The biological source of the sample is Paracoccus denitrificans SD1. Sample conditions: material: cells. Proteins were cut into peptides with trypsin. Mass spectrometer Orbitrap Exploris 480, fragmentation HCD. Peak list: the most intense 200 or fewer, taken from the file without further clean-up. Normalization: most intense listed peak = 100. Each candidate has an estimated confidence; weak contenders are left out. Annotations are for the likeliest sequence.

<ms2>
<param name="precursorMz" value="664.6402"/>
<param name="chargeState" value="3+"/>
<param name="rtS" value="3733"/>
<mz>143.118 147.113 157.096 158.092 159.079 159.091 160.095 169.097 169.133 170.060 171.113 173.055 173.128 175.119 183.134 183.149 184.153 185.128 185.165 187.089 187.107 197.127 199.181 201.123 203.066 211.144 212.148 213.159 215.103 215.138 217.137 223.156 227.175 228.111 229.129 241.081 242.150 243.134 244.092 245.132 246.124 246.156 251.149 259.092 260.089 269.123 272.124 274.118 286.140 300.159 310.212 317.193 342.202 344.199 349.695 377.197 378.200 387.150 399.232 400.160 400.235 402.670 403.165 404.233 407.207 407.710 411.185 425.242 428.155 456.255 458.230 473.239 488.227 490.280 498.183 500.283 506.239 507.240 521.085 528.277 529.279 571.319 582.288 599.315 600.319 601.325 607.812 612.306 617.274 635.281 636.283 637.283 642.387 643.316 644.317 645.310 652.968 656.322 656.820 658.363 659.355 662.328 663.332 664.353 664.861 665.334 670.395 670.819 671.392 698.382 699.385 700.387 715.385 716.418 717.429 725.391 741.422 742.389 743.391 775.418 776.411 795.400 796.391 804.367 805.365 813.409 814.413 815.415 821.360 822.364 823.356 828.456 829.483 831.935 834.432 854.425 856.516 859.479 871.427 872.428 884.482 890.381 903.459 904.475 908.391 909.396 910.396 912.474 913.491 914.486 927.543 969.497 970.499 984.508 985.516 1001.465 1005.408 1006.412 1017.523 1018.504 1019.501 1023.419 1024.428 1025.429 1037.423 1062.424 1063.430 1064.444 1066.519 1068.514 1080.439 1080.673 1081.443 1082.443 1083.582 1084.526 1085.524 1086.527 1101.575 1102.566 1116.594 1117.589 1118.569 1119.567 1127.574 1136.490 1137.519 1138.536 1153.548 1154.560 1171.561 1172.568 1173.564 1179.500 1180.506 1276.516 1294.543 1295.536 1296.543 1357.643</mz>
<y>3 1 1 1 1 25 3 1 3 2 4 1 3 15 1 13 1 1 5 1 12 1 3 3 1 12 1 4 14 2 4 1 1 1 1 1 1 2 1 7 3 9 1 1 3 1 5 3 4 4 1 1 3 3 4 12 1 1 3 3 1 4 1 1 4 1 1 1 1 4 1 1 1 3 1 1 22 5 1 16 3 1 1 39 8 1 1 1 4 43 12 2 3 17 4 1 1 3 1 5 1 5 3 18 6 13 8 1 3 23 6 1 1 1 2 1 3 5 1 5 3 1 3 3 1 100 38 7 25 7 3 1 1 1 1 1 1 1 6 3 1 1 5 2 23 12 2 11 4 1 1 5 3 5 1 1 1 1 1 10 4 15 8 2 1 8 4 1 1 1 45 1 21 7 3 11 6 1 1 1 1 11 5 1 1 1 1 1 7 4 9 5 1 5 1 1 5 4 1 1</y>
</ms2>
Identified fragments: y1 175.119; y2 246.156; y3 377.197; y4 506.239; y5 635.281; y6 821.360; y6(2+) 411.185; y7 908.391; y8 1023.419; y9 1080.439; y10 1179.500; y11 1294.543; b3 399.232; b4 528.277; b5 599.315; b5(2+) 300.159; b6 698.382; b6(2+) 349.695; b7 813.409; b7(2+) 407.207; b8 912.474; b9 969.497; b10 1084.526; b11 1171.561; b12 1357.643; y1-NH3 158.092; y2-NH3 229.129; y4-H2O 488.227; y5-H2O 617.274; y6-NH3(2+) 402.670; y7-H2O 890.381; y8-H2O 1005.408; y9-H2O 1062.424; y11-H2O 1276.516; b2-NH3 269.123; b5-NH3 582.288; b7-H2O 795.400; b10-H2O 1066.519; b11-H2O 1153.548; a4 500.283; a5 571.319; a8 884.482; internal AV-CO 143.118; internal VG 157.096; internal AV 171.113; internal GD 173.055; internal VD-CO 187.107; internal DS 203.066; internal VD 215.103; internal EI-CO 215.138; internal EE-H2O 241.081; internal EI 243.134; internal SW-CO 246.124; internal EE 259.092; internal GDS 260.089; internal DVG 272.124; internal SW 274.118; internal AVD 286.140; internal DVGD 387.150; immonium W 159.091; immonium W isotope 160.095; y3 isotope 378.200; b3 isotope 400.235; b7(2+) isotope 407.710; y4 isotope 507.240; b4 isotope 529.279; b5 isotope 600.319; b5 2nd isotope 601.325; y5 isotope 636.283; y5 2nd isotope 637.283; b6 isotope 699.385; b6 2nd isotope 700.387; b7 isotope 814.413; b7 2nd isotope 815.415; y6 isotope 822.364; y7 isotope 909.396; y7 2nd isotope 910.396; b9 isotope 970.499; y8-H2O isotope 1006.412; y8 isotope 1024.428; y8 2nd isotope 1025.429; y9-H2O isotope 1063.430; y9 isotope 1081.443; y9 2nd isotope 1082.443; b10 isotope 1085.524; b10 2nd isotope 1086.527; b11-H2O isotope 1154.560; b11 isotope 1172.568; b11 2nd isotope 1173.564; y10 isotope 1180.506; y11 isotope 1295.536; y11 2nd isotope 1296.543
Candidate sequences:
1) REIEAVDVGDSWEEMAR, probability 99%
Formula: C83H130N24O31S
Calculated mass: 1990.9055 Da
Share of listed intensity explained: 71%
From protein: HlyC/CorC family transporter (Pden_0723, A1AZZ1)
Organism: Paracoccus denitrificans